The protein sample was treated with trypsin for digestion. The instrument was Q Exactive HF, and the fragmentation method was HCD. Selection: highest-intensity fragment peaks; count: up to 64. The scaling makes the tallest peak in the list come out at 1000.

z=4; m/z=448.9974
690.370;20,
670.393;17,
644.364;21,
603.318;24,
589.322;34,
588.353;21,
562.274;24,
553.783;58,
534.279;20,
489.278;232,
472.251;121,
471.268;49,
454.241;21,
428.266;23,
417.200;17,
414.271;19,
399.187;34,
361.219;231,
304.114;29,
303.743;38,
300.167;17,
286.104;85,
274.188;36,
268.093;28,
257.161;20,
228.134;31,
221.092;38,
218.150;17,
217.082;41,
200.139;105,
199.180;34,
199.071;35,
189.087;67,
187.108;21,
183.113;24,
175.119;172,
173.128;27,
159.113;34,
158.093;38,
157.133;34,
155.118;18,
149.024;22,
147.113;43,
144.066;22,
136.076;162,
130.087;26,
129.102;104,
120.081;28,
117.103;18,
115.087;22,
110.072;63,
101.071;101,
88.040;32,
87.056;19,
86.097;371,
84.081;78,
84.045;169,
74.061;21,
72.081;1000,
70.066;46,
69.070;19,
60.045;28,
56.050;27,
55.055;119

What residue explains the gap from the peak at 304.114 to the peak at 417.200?
With a residue mass of 113.084, leucine or isoleucine (L/I) matches the gap of 113.086.

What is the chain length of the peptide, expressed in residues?
18 residues long.

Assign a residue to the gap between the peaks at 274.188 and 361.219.
The match is serine (S): gap 87.031, residue mass 87.032.

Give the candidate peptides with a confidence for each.
DTSLKVPHGGGGVVQSVR (confidence 99%)

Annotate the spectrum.
y1 +R at 175.119 | y2 +V at 274.188 | y3 +S at 361.219 | y4 +Q at 489.278 | b2 +DT at 217.082 | b3 +S at 304.114 | b4 +L at 417.200 | b6 +KV at 644.364 | b12++ at 553.783 | b13++ +V at 603.318 | y1-NH3 at 158.093 | y2-NH3 at 257.161 | y4-H2O at 471.268 | y4-NH3 at 472.251 | y6-NH3 at 670.393 | b2-H2O at 199.071 | b3-H2O at 286.104 | b4-H2O at 399.187 | a1 at 88.040 | a2 at 189.087 | SV-CO internal at 159.113 | SV internal at 187.108 | VQ-CO internal at 200.139 | VQ internal at 228.134 | imm S at 60.045 | imm P at 70.066 | imm V at 72.081 | imm T at 74.061 | imm Q-NH3 at 84.045 | imm K-NH3 at 84.081 | imm L/I at 86.097 | imm Q at 101.071 | imm H at 110.072

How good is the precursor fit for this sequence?
Error in ppm: +0.8 (calculated m/z 448.9971).

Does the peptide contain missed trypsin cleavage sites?
1 altogether: after K5.

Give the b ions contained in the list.
b2, b3, b4, b6, b12 and b13.